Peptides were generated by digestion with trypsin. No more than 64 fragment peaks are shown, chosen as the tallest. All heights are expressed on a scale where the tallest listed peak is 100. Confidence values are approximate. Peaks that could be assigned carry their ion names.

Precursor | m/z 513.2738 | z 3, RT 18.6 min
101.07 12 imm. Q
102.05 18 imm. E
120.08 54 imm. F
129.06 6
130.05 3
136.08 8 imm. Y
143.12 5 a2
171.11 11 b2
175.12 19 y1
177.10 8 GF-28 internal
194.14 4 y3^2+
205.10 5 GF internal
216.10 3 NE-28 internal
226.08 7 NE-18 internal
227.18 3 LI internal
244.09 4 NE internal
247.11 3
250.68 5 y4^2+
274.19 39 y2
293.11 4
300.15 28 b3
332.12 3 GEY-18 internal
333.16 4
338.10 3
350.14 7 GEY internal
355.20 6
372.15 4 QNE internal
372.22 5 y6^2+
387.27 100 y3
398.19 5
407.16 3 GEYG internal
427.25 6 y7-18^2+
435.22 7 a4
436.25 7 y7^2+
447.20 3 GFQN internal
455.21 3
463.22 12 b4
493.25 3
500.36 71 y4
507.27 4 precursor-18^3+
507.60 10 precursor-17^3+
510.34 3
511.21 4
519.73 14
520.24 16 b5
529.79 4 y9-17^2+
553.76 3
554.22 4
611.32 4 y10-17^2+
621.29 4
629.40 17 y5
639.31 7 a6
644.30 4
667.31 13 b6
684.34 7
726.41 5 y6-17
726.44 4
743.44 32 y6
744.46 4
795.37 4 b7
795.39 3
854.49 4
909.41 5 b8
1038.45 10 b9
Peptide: LGEYGFQNELIVR (near certain)
Chemical formula: C70H108N18O21; Precursor mass error: +3.8 ppm; Explained intensity: 86%; Cleavages seen: 11 of 12; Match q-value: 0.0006; Neutral mass: 1536.800 Da; Order not fixed by the main ion series: L1-G2